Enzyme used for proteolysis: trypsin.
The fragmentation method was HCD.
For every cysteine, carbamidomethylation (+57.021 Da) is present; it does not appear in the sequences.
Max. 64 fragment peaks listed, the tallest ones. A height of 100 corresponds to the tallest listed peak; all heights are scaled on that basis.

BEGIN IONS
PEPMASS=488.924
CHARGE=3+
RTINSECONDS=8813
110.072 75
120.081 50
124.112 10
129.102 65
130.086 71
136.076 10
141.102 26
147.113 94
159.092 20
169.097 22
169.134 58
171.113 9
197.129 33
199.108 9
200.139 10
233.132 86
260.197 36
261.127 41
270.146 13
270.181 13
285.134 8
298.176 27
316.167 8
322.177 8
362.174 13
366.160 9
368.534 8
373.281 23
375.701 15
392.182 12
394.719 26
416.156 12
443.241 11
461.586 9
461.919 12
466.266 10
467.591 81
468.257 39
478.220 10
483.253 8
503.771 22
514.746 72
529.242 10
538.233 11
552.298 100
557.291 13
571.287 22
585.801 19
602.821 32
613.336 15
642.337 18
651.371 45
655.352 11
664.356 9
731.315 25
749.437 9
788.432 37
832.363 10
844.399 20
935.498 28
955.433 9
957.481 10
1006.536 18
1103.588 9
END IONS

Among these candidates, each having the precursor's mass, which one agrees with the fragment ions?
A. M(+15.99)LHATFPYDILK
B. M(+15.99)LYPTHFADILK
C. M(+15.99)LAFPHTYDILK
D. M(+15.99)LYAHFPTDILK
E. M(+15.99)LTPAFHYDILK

Candidate E, M(+15.99)LTPAFHYDILK. b and y ions that find a matching peak: 6 for A, 5 for B, 6 for C, 5 for D and 15 for E.

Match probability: 0.99
Labelled peaks:
110.072 imm H
120.081 imm F
129.102 y1-H2O
130.086 y1-NH3
136.076 imm Y
141.102 PA-CO internal
147.113 y1
169.097 PA internal
171.113 TP-CO internal
197.129 b2-CH4SO
199.108 TP internal
233.132 a2
260.197 y2
261.127 b2
270.146 TPA internal
285.134 FH internal
298.176 b3-CH4SO
316.167 PAF internal
362.174 b3
368.534 y9+++
373.281 y3
392.182 YDI internal
394.719 y6++
416.156 HYD internal
466.266 b5-CH4SO
467.591 parent-CH4SO+++
468.257 y7++
483.253 parent-NH3+++
503.771 y8++
529.242 HYDI internal
552.298 y9++
602.821 y10++
613.336 b6-CH4SO
651.371 y5
731.315 PAFHYD internal
788.432 y6
935.498 y7
1006.536 y8
1103.588 y9